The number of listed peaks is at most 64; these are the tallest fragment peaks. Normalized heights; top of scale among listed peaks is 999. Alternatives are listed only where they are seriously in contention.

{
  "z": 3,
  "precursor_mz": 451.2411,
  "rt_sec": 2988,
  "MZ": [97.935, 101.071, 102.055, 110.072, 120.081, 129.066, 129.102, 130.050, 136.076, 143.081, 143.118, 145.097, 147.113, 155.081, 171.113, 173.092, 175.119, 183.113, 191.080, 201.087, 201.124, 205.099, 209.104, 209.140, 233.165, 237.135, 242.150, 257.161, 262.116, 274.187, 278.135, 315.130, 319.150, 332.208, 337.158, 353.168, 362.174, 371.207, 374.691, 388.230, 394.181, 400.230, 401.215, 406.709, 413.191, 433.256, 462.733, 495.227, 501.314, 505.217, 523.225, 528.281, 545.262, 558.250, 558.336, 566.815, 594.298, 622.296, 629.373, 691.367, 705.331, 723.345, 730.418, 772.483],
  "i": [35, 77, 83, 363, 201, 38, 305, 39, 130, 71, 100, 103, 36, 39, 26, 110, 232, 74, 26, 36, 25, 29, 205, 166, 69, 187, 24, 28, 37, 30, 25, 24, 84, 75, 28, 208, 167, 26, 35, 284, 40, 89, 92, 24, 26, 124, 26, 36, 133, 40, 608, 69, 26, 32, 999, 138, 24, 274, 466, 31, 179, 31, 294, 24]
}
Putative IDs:
- HAQGEVTAGINVR (0.99)
PTMs: none
Elemental formula: C56H94N20O19
Mass error: +0.8 ppm
Cleavages seen: 11 of 12
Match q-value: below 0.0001
Organism: Nematostella vectensis
Order taken from the database: H1-A2
Identified fragments: 175.12 y1 +R, 274.19 y2 +V, 388.23 y3 +N, 501.31 y4 +I, 558.34 y5 +G, 629.37 y6 +A, 730.42 y7 +T, 209.10 b2 +HA, 337.16 b3 +Q, 394.18 b4 +G, 523.23 b5 +E, 262.12 b5^2+, 622.30 b6 +V, 723.35 b7 +T, 362.17 b7^2+, 257.16 y2-NH3, 371.21 y3-NH3, 319.15 b3-H2O, 505.22 b5-H2O, 705.33 b7-H2O, 353.17 b7-H2O^2+, 594.30 a6, 129.07 int(AG), 143.12 int(GI-CO), 145.10 int(TA-CO), 155.08 int(TA-H2O), 171.11 int(GI), 173.09 int(TA), 183.11 int(VT-H2O), 201.12 int(VT), 242.15 int(AGI), 315.13 int(QGE), 101.07 imm(Q), 102.06 imm(E), 110.07 imm(H)

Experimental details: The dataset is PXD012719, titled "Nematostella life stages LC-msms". The sample was obtained from Nematostella vectensis. Protease: trypsin. For these measurements the instrument was Q Exactive and fragmentation was done by HCD.